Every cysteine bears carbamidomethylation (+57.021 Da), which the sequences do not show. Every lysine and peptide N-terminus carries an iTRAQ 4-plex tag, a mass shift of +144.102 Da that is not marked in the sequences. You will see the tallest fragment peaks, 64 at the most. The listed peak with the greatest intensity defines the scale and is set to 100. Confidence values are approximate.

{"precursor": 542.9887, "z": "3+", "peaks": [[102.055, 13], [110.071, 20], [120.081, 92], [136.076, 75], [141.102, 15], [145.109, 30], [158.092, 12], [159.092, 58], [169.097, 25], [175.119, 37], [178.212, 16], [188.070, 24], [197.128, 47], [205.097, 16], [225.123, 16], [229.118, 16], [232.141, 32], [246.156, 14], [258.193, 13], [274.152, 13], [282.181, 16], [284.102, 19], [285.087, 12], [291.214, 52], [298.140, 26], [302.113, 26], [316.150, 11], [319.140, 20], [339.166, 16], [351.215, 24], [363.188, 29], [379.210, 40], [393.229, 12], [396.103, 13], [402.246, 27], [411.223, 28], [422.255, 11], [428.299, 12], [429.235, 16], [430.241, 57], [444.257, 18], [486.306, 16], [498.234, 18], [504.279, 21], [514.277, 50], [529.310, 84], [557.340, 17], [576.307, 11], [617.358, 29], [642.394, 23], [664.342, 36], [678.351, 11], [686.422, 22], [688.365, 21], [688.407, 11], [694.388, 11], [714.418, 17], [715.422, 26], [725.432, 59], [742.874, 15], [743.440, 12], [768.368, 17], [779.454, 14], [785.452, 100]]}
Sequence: EGVVITVPAIISER
Reliability: almost certain
Chemical formula: C70[13C]3H127N18[15N]O22
Precursor error: -1.9 ppm
Protein match: Synaptosomal-associated protein 47 (Snap47, Q8R570)
Position in protein: 206-219
Measured neutral mass: 1625.944 Da
Order not shown by the fragments: G2-V3, P8-A9, I11-E13
Matched peaks: Imm-E = 102.055, cleaved tag = 145.109, y1-NH3 = 158.092, y1 = 175.119, a1 = 246.156, b1 = 274.152, int. PAI = 282.181, y7++ = 393.229, a3 = 402.246, b3 = 430.241, y4 = 504.279, b4 = 529.310, y5 = 617.358, b5 = 642.394, b6-H2O = 725.432, b6 = 743.440, y7 = 785.452

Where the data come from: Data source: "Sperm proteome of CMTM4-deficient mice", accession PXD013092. The sample originates from Mus musculus. Conditions of this sample: material: sperm; itraq mix: Cmtm4 knockout and wild type. The protease here was trypsin. The experiment used Q Exactive as its mass spectrometer.